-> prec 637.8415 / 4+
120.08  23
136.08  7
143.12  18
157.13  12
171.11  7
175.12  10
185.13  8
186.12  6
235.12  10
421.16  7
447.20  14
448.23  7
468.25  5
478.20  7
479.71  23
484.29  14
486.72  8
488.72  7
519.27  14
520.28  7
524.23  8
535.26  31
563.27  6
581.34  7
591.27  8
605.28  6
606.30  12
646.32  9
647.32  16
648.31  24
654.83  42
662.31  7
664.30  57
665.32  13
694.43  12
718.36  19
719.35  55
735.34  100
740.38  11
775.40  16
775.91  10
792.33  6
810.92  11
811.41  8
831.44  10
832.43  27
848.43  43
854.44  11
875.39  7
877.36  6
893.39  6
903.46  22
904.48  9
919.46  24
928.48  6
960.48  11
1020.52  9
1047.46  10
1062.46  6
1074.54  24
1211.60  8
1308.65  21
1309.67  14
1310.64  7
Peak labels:
- y1+ +R, 175.12
- y3+ +IC[Carbamidomethyl], 448.23
- y5+ +AQ, 647.32
- y6+ +A, 718.36
- y7+ +I, 831.44
- y8+ +E, 960.48
- y9+ +N, 1074.54
- y10+ +H, 1211.60
- y10++, 606.30
- y11+ +P, 1308.65
- y11++, 654.83
- y14++ +AGL, 775.40
- y15++ +A, 810.92
- y16++ +S, 854.44
- b4+, 484.29
- b5+ +P, 581.34
- b6+ +I, 694.43
- y11-NH3++, 646.32
- y17-NH3++, 919.46
- immonium F, 120.08
Rank 1: [Carbamidomethyl]-GQKIPIFSAAGLPHNEIAAQIC[Carbamidomethyl]R (about even, 45%) / GQK[Carbamidomethyl]IPIFSAAGLPHNEIAAQIC[Carbamidomethyl]R (less likely, 25%)
Measured neutral mass: 2547.337 Da

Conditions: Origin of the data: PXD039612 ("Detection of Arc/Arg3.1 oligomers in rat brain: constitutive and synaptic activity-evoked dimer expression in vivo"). Origin (species): Rattus norvegicus. The protease used was trypsin. Run on Orbitrap Exploris 480, fragmented with HCD.